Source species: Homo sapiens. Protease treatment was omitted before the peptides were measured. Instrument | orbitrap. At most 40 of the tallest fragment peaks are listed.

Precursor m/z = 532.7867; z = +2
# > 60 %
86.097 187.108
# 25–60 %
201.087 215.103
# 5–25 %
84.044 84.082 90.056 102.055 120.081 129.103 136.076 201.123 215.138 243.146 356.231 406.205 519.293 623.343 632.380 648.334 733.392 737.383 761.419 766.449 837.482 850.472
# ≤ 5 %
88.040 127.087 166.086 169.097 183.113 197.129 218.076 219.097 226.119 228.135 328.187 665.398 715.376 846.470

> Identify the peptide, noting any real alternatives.
DVINKYLEA, 0.99

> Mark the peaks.
90.056 y1; 219.097 y2; 623.343 y5; 737.383 y6; 850.472 y7; 215.103 b2; 328.187 b3; 733.392 b6; 846.470 b7; 201.087 y2-H2O; 715.376 b6-H2O; 88.040 a1; 187.108 a2; 228.135 internal IN; 243.146 internal NK; 356.231 internal INK; 519.293 internal INKY; 84.044 E-H2O immonium; 84.082 K-NH3 immonium; 86.097 L/I immonium; 102.055 E immonium; 136.076 Y immonium

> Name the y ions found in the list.
y1, y2, y5, y6 and y7.